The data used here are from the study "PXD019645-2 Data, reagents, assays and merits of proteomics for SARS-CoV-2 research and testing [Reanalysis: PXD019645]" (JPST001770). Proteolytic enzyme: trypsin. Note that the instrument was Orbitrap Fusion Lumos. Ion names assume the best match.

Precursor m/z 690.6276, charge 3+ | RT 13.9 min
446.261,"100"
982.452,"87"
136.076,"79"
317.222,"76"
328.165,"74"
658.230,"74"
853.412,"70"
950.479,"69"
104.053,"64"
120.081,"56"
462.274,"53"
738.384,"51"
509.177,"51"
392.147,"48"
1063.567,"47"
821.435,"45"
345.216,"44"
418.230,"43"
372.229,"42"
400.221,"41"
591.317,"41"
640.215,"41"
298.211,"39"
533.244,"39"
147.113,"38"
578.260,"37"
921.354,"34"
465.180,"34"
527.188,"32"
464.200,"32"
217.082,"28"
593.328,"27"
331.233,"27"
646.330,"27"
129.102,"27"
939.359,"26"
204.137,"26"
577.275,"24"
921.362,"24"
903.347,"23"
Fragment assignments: 147.113 y1, 331.233 y3, 462.274 y4, 591.317 y5, 738.384 y6, 853.412 y7, 982.452 y8, 527.188 b4, 658.230 b5, 129.102 y1-H2O, 509.177 b4-H2O, 640.215 b5-H2O, 392.147 internal EDF, 104.053 immonium M, 120.081 immonium F
Matches:
* EEMHMPTTMEDFEMALK: 99%
Modifications: none; Chemical formula: C87H136N20O30S4; Precursor mass error: -0.2 ppm; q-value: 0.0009; Residues whose order the peaks leave open: E1-H4, P6-M9, A15-L16